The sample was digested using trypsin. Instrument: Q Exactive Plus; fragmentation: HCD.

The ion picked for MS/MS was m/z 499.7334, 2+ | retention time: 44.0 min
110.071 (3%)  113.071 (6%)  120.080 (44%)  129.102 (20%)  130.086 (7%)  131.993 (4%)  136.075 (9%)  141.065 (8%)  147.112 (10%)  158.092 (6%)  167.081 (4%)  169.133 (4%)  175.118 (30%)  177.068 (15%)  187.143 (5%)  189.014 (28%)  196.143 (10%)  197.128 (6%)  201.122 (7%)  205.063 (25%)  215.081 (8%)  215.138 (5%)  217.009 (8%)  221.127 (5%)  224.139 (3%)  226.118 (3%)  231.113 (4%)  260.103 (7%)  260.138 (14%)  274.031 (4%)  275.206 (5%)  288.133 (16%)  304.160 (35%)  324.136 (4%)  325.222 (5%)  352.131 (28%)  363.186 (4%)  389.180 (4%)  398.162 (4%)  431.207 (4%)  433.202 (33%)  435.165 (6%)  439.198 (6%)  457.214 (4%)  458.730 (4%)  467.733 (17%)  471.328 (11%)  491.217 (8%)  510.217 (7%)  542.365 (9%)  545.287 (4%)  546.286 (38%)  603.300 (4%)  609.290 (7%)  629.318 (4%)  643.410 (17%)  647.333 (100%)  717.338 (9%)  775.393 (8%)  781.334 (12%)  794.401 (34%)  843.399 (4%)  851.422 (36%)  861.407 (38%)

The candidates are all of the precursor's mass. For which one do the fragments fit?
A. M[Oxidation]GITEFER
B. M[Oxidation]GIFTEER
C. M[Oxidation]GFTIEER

Choice C, M[Oxidation]GFTIEER. Count of matched b and y ions: 5 for A, 6 for B and 9 for C.

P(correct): 99%
Fragment matches: 175.12 [y1], 304.16 [y2], 433.20 [y3], 546.29 [y4], 647.33 [y5], 794.40 [y6], 851.42 [y7], 205.06 [b2], 352.13 [b3], 158.09 [y1-NH3], 629.32 [y5-H2O], 141.07 [b2-CH4SO], 288.13 [b3-CH4SO], 389.18 [b4-CH4SO], 435.17 [b4-H2O], 177.07 [a2], 324.14 [a3], 467.73 [prec-CH4SO 2+], 491.22 [prec-NH3 2+], 187.14 [internal-TI-CO], 197.13 [internal-TI-H2O], 215.14 [internal-TI], 120.08 [F immonium]